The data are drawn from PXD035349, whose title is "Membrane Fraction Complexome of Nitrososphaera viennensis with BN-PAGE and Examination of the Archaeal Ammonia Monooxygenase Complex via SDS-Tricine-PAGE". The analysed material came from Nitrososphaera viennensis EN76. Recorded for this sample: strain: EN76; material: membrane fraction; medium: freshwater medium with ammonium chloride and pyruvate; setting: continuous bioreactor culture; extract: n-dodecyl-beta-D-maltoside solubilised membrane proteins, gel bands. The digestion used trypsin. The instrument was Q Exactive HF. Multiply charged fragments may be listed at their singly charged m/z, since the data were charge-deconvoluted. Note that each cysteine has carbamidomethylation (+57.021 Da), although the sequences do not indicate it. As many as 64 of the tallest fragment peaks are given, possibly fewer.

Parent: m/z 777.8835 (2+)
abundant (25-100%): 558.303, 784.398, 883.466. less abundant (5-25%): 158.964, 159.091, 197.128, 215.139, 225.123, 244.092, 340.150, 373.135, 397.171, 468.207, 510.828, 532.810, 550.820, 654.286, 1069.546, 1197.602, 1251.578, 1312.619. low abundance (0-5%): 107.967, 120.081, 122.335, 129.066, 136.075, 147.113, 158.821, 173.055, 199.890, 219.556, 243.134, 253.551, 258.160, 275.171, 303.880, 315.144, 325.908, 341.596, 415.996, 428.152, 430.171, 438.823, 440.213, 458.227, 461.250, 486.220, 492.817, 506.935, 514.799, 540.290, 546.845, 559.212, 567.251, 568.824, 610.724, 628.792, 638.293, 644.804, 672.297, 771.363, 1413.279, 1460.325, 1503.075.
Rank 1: EIDGAWVPEPWGAK
Match confidence: 99%
Chemical formula: C73H103N17O21; Calculated monoisotopic mass: 1553.7514 Da; Intensity explained: 66%; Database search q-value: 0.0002; Protein match: ABC uptake transporter, substrate-binding protein (NVIE_024150, A0A060HND3); Residues: 209-222; Taxon: Nitrososphaera viennensis; Measured neutral mass: 1553.752 Da
Peaks accounted for: 129.066 internal GA, 147.113 y1, 159.091 imm(W), 173.055 internal DG, 197.128 internal VP, 215.139 a2, 225.123 b2-H2O, 243.134 b2, 244.092 internal DGA, 275.171 y3, 315.144 internal GAW, 340.150 b3-H2O, 397.171 b4-H2O, 430.171 internal DGAW, 458.227 a5, 461.250 y4, 468.207 b5-H2O, 486.220 b5, 558.303 y5, 638.293 internal PEPWGA, 654.286 b6-H2O, 672.297 b6, 771.363 b7, 784.398 y7, 883.466 y8, 1069.546 y9, 1197.602 y11, 1312.619 y12